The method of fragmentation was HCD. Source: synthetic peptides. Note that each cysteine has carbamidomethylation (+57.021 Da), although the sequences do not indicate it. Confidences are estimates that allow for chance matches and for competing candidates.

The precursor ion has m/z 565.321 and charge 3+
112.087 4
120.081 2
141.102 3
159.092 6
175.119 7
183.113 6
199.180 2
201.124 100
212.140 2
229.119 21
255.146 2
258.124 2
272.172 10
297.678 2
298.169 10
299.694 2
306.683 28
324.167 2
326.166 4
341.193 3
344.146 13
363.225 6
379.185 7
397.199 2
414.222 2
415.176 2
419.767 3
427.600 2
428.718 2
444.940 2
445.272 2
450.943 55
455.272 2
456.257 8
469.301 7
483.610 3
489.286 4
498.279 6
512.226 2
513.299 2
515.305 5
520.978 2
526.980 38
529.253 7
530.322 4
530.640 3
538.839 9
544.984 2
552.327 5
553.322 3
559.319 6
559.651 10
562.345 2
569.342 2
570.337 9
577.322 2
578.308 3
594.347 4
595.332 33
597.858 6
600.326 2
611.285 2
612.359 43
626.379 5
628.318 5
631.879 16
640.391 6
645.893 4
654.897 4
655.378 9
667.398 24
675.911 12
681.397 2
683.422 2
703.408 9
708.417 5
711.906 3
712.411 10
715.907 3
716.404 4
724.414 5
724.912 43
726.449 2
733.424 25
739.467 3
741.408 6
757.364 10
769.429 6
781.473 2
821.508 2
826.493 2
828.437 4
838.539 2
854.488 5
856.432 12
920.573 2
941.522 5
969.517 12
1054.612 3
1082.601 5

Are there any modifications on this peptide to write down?
No modification to report.

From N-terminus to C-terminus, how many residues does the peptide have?
The peptide has 14 residues.

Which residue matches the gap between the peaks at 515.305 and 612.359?
The separation is 97.054, consistent with proline (P) at residue mass 97.053.

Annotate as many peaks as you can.
a2 201.12 | y11^3 450.94 | y5 612.36 | y12-NH3^2 724.91 | y13^3 526.98 | y5-NH3 595.33 | y5^2 306.68 | y12^2 733.42 | y11-NH3^2 667.40 | b2 229.12 | y10-NH3^2 631.88 | b3 344.15 | y11^2 675.91 | b7 856.43 | b8 969.52 | y2 272.17 | y5-NH3^2 298.17 | b6 757.36 | precursor-NH3^3 559.65 | y9-NH3^2 538.84 | y8^2 469.30 | b6^2 379.19 | internal DAWR 529.25 | y1 175.12 | Imm-W 159.09 | y4-NH3 498.28 | precursor-H2O^3 559.32 | y6^2 363.23 | y10^2 640.39 | a8 941.52 | y6-NH3 708.42 | y12-H2O^2 724.41 | y4 515.31 | b9 1082.60 | y12^3 489.29 | y5-H2O 594.35 | a7 828.44 | Imm-R-NH3 112.09 | y7^2 419.77 | a9 1054.61 | internal PSR 341.19 | y2-NH3 255.15 | y7-NH3 821.51 | b7^2 428.72 | y8-NH3 920.57 | y5-H2O^2 297.68 | internal AW 258.12

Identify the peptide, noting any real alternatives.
{"DLDAWRVLLPSRPR": "high"}